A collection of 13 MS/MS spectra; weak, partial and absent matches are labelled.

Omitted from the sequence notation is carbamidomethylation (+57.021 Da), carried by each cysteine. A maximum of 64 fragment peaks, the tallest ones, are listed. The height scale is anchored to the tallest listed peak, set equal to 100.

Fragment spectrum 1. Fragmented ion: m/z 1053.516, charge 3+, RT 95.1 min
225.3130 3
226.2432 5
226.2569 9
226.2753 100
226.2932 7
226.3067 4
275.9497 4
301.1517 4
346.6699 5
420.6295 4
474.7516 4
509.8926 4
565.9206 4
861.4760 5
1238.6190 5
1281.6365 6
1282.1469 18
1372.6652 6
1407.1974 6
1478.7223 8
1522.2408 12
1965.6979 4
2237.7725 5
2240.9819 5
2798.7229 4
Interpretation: unassigned

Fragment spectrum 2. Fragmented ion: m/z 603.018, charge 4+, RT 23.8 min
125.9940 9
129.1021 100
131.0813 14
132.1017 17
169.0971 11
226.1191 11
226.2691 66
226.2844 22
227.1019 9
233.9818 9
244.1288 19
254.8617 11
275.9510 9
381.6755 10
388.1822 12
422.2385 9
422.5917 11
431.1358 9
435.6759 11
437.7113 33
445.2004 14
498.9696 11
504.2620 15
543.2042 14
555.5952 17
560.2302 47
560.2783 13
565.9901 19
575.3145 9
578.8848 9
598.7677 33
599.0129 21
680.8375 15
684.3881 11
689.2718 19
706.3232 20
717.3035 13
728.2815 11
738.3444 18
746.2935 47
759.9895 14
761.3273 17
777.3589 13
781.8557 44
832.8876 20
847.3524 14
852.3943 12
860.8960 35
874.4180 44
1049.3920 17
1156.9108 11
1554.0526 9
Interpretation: none found

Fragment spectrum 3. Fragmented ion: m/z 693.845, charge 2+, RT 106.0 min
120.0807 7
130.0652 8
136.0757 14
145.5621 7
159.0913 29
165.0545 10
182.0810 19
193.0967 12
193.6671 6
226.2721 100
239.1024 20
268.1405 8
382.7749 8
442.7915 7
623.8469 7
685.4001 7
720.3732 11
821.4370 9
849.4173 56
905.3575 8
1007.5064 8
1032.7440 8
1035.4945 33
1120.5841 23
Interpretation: unknown

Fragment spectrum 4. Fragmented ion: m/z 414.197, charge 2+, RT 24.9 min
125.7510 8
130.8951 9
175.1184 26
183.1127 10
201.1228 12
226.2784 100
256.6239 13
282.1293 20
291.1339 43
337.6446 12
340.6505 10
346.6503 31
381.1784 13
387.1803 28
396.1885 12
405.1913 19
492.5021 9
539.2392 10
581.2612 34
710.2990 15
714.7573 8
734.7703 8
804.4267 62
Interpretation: no confident match

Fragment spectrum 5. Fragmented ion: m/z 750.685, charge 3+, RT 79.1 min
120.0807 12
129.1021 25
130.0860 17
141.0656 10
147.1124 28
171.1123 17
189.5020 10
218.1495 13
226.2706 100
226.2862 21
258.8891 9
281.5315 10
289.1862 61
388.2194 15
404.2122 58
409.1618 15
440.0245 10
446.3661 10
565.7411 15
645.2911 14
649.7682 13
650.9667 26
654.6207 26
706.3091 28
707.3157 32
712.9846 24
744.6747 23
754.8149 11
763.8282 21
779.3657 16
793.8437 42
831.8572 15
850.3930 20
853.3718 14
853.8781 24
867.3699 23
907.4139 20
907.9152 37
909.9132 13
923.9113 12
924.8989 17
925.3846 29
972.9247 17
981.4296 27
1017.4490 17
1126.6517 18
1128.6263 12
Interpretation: not identified

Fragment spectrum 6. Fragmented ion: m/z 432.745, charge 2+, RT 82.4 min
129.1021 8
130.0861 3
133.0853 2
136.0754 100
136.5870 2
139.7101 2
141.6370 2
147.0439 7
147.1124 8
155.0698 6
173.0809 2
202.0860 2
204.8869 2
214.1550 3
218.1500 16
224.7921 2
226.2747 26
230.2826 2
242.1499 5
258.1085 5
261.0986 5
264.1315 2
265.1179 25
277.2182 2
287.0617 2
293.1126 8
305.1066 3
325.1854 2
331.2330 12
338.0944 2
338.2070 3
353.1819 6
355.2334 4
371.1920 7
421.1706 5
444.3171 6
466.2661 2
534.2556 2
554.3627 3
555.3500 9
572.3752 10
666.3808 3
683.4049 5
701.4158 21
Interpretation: EYAAVLAK
Confidence: very low, 30%
Not ruled out: YEAAVLAK - very low, 25%; another sequence or form - low, 45%
These differ by one swap of neighbours.
Identified fragments for the leading candidate: 136.0754: imm Y; 265.1179: a2; 218.1500: y2; 331.2330: y3; 572.3752: y6; 555.3500: y6-NH3; 129.1021: y1-H2O; 147.1124: y1; 293.1126: b2; 242.1499: int AAV; 355.2334: int AAVL; 130.0861: y1-NH3; 534.2556: b5

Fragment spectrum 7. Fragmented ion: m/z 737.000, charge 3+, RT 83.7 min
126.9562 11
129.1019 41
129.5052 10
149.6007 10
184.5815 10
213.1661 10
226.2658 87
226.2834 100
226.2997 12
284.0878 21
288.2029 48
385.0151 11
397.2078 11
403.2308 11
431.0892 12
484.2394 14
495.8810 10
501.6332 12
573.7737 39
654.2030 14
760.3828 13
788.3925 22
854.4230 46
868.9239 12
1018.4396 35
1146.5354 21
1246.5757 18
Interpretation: EGDDGTDFLLKDDGNDVDLR
Confidence: high, 90%
Identified fragments: 288.2029: y2; 573.7737: y10++; 1018.4396: y9; 788.3925: y7; 284.0878: b3-H2O; 1146.5354: y10; 760.3828: y13++; 403.2308: y3

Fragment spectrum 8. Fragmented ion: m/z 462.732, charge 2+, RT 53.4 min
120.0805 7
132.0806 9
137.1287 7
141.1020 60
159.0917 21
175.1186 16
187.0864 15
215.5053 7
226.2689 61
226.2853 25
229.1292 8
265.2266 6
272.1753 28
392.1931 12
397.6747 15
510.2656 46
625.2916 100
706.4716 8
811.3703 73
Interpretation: IWDTYAR
Confidence: high, 90%
Identified fragments: 625.2916: y5; 811.3703: y6; 510.2656: y4; 272.1753: a2; 159.0917: imm W; 175.1186: y1; 397.6747: y6-NH3++; 392.1931: y3-NH3; 229.1292: y2-NH3

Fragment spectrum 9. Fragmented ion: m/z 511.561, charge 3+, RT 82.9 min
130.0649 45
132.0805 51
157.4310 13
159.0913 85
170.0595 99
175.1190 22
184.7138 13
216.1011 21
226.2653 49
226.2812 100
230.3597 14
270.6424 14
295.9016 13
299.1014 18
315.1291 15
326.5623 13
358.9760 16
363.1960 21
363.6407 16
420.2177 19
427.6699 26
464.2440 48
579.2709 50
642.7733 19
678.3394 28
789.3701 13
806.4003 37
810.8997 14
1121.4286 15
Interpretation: no confident match

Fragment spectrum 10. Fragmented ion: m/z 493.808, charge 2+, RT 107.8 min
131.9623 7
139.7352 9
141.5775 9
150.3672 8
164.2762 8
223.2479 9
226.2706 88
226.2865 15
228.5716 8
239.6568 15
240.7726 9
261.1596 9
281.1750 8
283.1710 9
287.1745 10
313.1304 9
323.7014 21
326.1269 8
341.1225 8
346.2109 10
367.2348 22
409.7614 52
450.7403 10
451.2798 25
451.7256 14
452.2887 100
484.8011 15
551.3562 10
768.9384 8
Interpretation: no confident match

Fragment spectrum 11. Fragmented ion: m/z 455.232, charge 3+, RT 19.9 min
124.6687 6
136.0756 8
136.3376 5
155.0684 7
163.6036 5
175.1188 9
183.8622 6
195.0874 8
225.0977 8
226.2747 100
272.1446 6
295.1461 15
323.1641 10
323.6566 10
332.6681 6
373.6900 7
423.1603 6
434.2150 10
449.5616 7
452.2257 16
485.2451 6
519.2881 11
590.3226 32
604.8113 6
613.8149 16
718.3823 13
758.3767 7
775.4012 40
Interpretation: HGGSHVAAGTAAATR
Confidence: high, 90%
Identified fragments: 590.3226: y6; 613.8149: y14++; 718.3823: y8; 323.6566: b7++; 175.1188: y1; 195.0874: b2; 604.8113: y14-H2O++

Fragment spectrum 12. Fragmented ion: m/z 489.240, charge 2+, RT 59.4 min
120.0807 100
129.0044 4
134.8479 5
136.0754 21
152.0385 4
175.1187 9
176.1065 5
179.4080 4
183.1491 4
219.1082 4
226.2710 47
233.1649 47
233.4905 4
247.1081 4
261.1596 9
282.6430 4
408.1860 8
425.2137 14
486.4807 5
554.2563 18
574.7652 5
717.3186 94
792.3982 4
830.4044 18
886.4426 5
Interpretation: unidentified

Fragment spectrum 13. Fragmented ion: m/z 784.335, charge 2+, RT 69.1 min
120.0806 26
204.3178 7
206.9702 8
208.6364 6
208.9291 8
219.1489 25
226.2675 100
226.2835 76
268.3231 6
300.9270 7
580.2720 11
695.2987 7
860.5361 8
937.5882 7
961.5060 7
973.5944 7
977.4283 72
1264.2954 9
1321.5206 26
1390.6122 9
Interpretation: no peptide assigned

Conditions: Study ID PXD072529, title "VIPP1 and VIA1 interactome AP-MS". The study's record names Synechocystis sp. PCC 6803 and Chlamydomonas reinhardtii. Digitonin lysis, anti-VIPP1 (Protein A Dynabeads) or anti-FLAG M2 immunoprecipitation, SDS-PAGE, in-gel reduction, alkylation and trypsin digestion; nano-LC C18 with Orbitrap Exploris 480 FAIMS DDA or Orbitrap Astral DIA. Sample details: extract: co-immunoprecipitation eluate, in-gel trypsin digest. Digestion protease: trypsin. Fragmented by HCD.